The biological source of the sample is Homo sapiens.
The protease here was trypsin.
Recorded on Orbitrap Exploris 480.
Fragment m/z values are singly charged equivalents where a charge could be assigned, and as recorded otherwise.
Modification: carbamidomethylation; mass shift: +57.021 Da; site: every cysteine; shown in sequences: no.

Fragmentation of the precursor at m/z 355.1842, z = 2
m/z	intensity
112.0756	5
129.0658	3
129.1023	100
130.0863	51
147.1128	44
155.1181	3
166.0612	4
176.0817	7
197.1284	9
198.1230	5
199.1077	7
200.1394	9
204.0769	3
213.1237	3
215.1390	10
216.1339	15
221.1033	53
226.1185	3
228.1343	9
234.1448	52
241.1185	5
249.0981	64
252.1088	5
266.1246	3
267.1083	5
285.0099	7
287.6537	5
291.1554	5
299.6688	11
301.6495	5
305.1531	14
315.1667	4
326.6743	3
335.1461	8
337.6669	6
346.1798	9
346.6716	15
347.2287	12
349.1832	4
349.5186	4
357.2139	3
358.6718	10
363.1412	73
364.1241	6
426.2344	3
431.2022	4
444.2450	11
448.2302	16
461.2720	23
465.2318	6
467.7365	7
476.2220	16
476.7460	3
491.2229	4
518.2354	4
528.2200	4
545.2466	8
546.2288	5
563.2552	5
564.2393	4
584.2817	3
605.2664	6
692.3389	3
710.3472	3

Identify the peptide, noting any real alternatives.
HGGE(-18.01)ISK - highly likely

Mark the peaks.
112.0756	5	?
129.0658	3	?
129.1023	100	y1-H2O
130.0863	51	y1-NH3
147.1128	44	y1
155.1181	3	?
166.0612	4	?
176.0817	7	?
197.1284	9	?
198.1230	5	?
199.1077	7	?
200.1394	9	?
204.0769	3	?
213.1237	3	?
215.1390	10	?
216.1339	15	y2-H2O
221.1033	53	?
226.1185	3	?
228.1343	9	?
234.1448	52	y2
241.1185	5	?
249.0981	64	?
252.1088	5	b3
266.1246	3	?
267.1083	5	?
285.0099	7	?
287.6537	5	?
291.1554	5	?
299.6688	11	?
301.6495	5	?
305.1531	14	?
315.1667	4	?
326.6743	3	?
335.1461	8	a4
337.6669	6	?
346.1798	9	precursor-H2O^2+
346.6716	15	precursor-NH3^2+
347.2287	12	y3
349.1832	4	?
349.5186	4	?
357.2139	3	?
358.6718	10	?
363.1412	73	b4
364.1241	6	?
426.2344	3	?
431.2022	4	?
444.2450	11	?
448.2302	16	a5
461.2720	23	?
465.2318	6	?
467.7365	7	?
476.2220	16	b5
476.7460	3	?
491.2229	4	?
518.2354	4	?
528.2200	4	?
545.2466	8	b6-H2O
546.2288	5	?
563.2552	5	b6
564.2393	4	?
584.2817	3	?
605.2664	6	?
692.3389	3	?
710.3472	3	?

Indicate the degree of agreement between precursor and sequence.
Calc. m/z 355.1850, error -2.3 ppm.

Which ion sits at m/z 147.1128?
Peak at m/z 147.1128, assigned y1: the last residue (K), charge 1+.

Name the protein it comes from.
PAN2-PAN3 deadenylation complex catalytic subunit PAN2 (PAN2, Q504Q3), residues 771 to 777.